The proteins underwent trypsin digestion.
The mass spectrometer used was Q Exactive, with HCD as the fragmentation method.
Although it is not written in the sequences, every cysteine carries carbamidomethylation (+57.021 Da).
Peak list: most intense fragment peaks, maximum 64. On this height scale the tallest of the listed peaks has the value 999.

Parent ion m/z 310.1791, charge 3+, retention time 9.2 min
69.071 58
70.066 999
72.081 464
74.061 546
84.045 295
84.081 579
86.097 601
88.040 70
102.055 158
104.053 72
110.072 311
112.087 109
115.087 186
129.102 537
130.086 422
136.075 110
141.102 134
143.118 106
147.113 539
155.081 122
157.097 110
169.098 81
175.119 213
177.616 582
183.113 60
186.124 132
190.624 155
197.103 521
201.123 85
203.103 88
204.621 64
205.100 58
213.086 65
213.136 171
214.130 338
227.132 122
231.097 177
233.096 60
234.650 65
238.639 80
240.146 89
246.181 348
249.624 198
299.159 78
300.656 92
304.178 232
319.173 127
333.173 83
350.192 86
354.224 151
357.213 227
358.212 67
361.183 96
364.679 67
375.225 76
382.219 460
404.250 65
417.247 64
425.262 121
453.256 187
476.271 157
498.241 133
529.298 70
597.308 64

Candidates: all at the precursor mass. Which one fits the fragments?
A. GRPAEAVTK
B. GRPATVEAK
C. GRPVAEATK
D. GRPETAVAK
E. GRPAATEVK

E.

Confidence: 99%
Peak assignments: {"y(1)": 147.11, "y(1)(2+)": 74.06, "y(2)": 246.18, "y(3)": 375.23, "y(4)": 476.27, "y(4)(2+)": 238.64, "b(2)": 214.13, "b(4)": 382.22, "b(5)": 453.26, "b(5)(2+)": 227.13, "y(1)-H2O": 129.10, "y(1)-NH3": 130.09, "y(3)-H2O": 357.21, "y(5)-H2O": 529.30, "b(2)-NH3": 197.10, "b(7)-H2O(2+)": 333.17, "a(4)": 354.22, "a(5)": 425.26, "p-H2O(3+)": 304.18, "internal PA-CO": 141.10, "internal PA": 169.10, "internal TE-CO": 203.10, "internal TE-H2O": 213.09, "internal TE": 231.10, "imm. P": 70.07, "imm. V": 72.08, "imm. E-H2O": 84.05, "imm. K-NH3": 84.08, "imm. E": 102.06, "imm. R-NH3": 112.09}